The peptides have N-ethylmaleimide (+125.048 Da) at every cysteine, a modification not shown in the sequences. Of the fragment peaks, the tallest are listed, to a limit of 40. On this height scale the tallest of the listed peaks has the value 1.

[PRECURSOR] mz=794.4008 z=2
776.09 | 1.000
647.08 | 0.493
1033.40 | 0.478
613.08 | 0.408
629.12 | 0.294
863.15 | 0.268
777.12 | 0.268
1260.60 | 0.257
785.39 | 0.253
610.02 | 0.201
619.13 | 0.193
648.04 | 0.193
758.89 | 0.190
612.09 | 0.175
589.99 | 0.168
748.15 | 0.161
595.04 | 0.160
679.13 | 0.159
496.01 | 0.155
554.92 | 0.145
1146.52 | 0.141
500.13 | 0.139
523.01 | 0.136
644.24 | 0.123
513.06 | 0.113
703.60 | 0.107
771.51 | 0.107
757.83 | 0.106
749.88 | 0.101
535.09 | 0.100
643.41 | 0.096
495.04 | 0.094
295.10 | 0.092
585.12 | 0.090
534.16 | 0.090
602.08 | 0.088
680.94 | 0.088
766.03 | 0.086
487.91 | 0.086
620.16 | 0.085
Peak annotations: y5 = 589.99 | y7 = 748.15 | y8 = 863.15 | y10 = 1033.40 | y11 = 1146.52 | y12 = 1260.60 | b6 = 554.92 | b7 = 612.09 | b7-NH3 = 595.04 | p-H2O²⁺ = 785.39
Top candidate: NGGVNLGLDSANSEIK
Estimated confidence: 90%
Mods: none | Chemical formula: C65H110N20O26 | Theoretical neutral mass: 1586.7900 Da | Explained intensity: 29% | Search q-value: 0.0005 | Measured neutral mass: 1586.787 Da | Residues whose order the peaks leave open: N1-V4, S10-A11, N12-K16

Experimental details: The proteins had been digested by trypsin. Measured on Orbitrap Fusion Lumos (CID). Fragments were measured at unit resolution, so match them within 0.5 m/z.